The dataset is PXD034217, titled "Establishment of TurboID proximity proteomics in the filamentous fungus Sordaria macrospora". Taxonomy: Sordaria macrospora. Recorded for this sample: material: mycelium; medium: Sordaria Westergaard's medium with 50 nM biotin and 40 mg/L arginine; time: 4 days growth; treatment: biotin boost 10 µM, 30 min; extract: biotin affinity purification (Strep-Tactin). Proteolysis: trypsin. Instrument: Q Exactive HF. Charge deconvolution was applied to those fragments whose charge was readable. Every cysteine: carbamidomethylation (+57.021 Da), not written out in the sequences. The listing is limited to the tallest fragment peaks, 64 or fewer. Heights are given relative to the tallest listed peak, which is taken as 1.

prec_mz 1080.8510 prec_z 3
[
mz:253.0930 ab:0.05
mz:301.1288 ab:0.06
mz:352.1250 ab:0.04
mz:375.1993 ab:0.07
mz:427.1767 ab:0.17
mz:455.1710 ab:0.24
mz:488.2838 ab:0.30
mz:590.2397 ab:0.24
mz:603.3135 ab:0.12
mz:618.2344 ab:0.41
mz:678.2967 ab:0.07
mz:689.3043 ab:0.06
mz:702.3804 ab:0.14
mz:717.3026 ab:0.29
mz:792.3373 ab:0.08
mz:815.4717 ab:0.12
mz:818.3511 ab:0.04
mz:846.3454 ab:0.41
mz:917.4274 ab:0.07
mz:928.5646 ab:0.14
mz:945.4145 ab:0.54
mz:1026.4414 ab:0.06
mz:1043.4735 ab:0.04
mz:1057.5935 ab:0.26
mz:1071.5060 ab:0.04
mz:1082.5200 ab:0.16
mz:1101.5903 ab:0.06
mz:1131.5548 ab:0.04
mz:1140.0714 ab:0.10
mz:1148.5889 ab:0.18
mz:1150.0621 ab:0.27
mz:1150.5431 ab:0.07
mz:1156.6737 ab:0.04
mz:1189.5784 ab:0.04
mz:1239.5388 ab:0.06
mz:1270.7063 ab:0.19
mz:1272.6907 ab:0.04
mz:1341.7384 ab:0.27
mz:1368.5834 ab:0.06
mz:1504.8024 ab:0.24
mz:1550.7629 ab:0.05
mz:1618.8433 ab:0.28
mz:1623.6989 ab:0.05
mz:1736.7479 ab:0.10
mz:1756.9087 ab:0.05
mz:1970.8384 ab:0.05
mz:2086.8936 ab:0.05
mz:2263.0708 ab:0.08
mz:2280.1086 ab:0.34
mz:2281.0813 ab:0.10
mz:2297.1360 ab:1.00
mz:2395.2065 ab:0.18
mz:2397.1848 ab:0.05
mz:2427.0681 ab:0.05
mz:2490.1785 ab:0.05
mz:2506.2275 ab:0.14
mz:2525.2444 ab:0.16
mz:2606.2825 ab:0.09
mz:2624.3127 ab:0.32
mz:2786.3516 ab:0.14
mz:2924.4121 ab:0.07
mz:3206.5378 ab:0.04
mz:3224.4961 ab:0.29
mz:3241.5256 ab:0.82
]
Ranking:
1. MADHYVEVPGGTNNHNYANVELIVDIAER (confident, 99%)
PTMs: none
Precursor mass error: +0.2 ppm
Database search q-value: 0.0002
Protein match: Biotin carboxylase (SMACR_09567, A0A8S8ZG96)
Position in protein: 105-133
Organism: Sordaria macrospora
Order not shown by the fragments: M1-H4, P9-H15, N19-V20, E21-L22, A27-R29
Ions assigned: 375.1993 y3 +AER, 488.2838 y4 +I, 603.3135 y5 +D, 702.3804 y6 +V, 815.4717 y7 +I, 1057.5935 y9 +EL, 1270.7063 y11 +NV, 1341.7384 y12 +A, 1504.8024 y13 +Y, 1618.8433 y14 +N, 2395.2065 y22, 455.1710 b4, 618.2344 b5 +Y, 717.3026 b6 +V, 846.3454 b7 +E, 945.4145 b8 +V, 1736.7479 b16, 1970.8384 b18 +YA, 2506.2275 y23-H2O, 2606.2825 y24-NH3, 1239.5388 b12-H2O, 427.1767 a4, 590.2397 a5, 689.3043 a6, 818.3511 a7, 253.0930 internal DH, 301.1288 internal HY